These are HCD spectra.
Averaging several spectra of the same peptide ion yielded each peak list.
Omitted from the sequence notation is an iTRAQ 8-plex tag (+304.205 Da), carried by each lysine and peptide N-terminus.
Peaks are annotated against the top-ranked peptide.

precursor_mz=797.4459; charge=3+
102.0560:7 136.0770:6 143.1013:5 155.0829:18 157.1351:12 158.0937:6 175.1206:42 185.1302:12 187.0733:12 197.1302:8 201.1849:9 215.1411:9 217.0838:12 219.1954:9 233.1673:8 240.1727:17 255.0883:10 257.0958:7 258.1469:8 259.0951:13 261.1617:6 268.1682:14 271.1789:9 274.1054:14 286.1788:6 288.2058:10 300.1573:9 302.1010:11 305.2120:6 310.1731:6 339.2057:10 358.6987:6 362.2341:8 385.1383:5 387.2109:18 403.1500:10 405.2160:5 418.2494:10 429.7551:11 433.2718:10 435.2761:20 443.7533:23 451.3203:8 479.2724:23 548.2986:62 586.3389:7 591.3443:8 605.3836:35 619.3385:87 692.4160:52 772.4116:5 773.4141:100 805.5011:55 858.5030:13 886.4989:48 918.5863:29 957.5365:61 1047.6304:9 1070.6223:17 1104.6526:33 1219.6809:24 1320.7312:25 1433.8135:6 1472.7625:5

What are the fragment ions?
imm(E) 102.0560, internal-PG 155.0829, internal-IA-CO 157.1351, y1-NH3 158.0937, y1 175.1206, internal-IA 185.1302, internal-AD 187.0733, internal-LT-H2O 197.1302, internal-LT 215.1411, internal-TD 217.0838, internal-IF-CO 233.1673, internal-LSG 258.1469, internal-IF 261.1617, internal-PGI 268.1682, y2-NH3 271.1789, internal-TDG 274.1054, internal-ALT 286.1788, y2 288.2058, internal-GEI 300.1573, internal-DGE 302.1010, cleaved tag 305.2120, internal-APGI 339.2057, b1 362.2341, internal-TDGE 403.1500, internal-SGIF 405.2160, y3-NH3 418.2494, b2 433.2718, y3 435.2761, b3 548.2986, a4 591.3443, y5 605.3836, b4 619.3385, y6 692.4160, b6 773.4141, y7 805.5011, a7 858.5030, b7 886.4989, y8 918.5863, b8 957.5365, y9 1047.6304, b9 1070.6223, y10 1104.6526, y11 1219.6809, y12 1320.7312, y13 1433.8135, b13 1472.7625

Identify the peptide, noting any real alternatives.
GADAPGIALTDGEILSGIFLR
Confidence in the match: 99%

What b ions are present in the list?
b1, b2, b3, b4, b6, b7, b8, b9 and b13.